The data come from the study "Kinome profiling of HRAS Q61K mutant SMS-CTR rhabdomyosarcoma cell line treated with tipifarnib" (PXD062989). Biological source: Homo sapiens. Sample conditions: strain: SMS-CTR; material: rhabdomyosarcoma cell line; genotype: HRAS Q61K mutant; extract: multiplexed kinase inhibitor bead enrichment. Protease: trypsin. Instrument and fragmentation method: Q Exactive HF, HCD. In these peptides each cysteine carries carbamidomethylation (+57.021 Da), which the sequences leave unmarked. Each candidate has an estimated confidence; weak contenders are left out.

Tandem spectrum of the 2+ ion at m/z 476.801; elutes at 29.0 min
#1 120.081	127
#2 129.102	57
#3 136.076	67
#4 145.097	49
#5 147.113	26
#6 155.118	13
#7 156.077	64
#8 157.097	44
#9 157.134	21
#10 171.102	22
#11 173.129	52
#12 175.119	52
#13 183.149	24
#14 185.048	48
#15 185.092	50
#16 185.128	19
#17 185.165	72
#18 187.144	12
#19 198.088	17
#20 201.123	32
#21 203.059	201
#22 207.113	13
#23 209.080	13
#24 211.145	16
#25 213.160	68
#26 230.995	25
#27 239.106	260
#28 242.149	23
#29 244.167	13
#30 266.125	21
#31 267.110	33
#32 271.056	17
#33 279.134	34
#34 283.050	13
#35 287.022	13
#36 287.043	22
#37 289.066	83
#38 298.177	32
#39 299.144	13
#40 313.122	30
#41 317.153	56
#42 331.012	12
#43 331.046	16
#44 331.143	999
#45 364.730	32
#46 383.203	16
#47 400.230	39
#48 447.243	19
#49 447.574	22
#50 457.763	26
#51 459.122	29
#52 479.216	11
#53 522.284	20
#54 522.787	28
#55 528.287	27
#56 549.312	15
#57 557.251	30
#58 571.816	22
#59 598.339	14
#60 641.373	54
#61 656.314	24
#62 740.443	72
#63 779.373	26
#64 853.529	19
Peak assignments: 175.119 = y1, 400.230 = y3, 528.287 = y4, 641.373 = y5, 740.443 = y6, 853.529 = y7, 213.160 = b2, 383.203 = y3-NH3, 185.165 = a2
ID: VLVLQPQR, 90%
Modified residues: none | Calculated monoisotopic mass: 951.5866 Da | Explained intensity: 12% | Bond coverage: 6 of 7 | Source protein: Oxidized purine nucleoside triphosphate hydrolase (NUDT1, P36639) | Organism: Homo sapiens | Specificity: one end was not made by the enzyme | Residues the ladder does not order: P6-Q7